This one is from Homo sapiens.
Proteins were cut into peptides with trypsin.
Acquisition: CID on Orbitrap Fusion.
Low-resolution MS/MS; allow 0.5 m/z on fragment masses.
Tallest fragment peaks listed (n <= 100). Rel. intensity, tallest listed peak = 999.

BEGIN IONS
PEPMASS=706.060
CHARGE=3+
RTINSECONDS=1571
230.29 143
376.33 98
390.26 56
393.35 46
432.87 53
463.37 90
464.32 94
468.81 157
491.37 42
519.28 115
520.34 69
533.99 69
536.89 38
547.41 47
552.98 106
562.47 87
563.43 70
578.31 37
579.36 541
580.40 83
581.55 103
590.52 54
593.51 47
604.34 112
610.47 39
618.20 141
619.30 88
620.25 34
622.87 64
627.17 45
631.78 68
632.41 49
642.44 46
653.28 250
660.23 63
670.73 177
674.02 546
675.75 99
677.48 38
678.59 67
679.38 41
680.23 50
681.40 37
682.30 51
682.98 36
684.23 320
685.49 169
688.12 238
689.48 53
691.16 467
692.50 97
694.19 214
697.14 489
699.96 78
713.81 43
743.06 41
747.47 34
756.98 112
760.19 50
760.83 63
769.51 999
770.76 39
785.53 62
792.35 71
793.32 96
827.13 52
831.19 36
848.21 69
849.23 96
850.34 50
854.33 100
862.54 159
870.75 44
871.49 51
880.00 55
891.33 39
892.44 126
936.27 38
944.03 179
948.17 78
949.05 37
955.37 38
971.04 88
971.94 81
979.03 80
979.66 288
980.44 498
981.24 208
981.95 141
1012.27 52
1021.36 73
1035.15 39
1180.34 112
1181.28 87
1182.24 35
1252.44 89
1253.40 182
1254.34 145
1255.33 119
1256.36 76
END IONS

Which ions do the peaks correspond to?
mz,ion
769.51,y11++
579.36,b3+
691.16,y5+
468.81,b4++
604.34,y4+
756.98,b10++
552.98,b6++
581.55,b7++
854.33,y6+
376.33,y1+
464.32,b2+
580.40,b3+ isotope
785.53,b11++
827.13,y12++
547.41,y3+
393.35,b1+
955.37,y7+

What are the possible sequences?
(tmt)-YADK(tmt)PAGTYSGGNK(tmt)
Estimated confidence: near certain, 99%

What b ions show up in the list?
b1, b2, b3, b4, b6, b7, b10 and b11.

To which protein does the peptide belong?
ATP-binding cassette sub-family A member 2 (ABCA2, Q9BZC7), residues 2178 to 2191.

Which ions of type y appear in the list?
y1, y3, y4, y5, y6, y7, y11 and y12.